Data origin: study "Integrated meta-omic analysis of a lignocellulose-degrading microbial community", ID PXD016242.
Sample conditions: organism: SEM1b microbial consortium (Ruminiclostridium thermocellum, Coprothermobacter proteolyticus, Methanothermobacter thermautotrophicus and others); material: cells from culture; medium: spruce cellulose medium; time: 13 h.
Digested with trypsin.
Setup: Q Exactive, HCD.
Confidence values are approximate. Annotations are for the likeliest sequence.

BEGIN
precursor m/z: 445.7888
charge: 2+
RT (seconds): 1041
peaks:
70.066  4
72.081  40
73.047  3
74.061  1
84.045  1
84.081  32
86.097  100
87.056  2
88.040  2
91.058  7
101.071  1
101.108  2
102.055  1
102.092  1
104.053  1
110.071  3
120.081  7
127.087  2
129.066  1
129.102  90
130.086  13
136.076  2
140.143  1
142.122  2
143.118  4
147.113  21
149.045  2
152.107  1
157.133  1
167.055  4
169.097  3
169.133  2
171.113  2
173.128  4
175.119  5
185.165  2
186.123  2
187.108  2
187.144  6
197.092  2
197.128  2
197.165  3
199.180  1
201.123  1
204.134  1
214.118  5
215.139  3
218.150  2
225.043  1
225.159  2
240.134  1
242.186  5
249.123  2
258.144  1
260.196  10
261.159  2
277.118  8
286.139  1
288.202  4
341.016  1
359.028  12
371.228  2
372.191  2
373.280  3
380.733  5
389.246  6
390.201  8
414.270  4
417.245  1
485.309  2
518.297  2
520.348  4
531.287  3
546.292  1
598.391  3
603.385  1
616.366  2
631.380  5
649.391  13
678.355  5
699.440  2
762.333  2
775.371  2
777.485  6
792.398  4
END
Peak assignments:
147.113 → y1 +K
260.196 → y2 +L
373.280 → y3 +L
520.348 → y4 +F
649.391 → y5 +E
777.485 → y6 +K
389.246 → y6++
242.186 → b2 +LK
371.228 → b3 +E
518.297 → b4 +F
631.380 → b5 +L
129.102 → y1-H2O
130.086 → y1-NH3
380.733 → y6-NH3++
225.159 → b2-NH3
603.385 → a5
372.191 → int EFL-H2O
390.201 → int EFL
84.045 → E-H2O immonium
84.081 → K-NH3 immonium
86.097 → L/I immonium
101.108 → K immonium
102.055 → E immonium
120.081 → F immonium
Top candidate: LKEFLLK
Assignment confidence: almost certain, 99%
Alternatives: -
PTMs: none; Monoisotopic mass: 889.5637 Da; Mass error: -0.7 ppm; Intensity explained: 63%; Bond coverage: 6 of 6; Source protein: Copper amine oxidase-like domain-containing protein (Cthe_1827, A3DGG9); Protein positions: 183-189; Organism: Acetivibrio thermocellus; Observed mass: 889.563 Da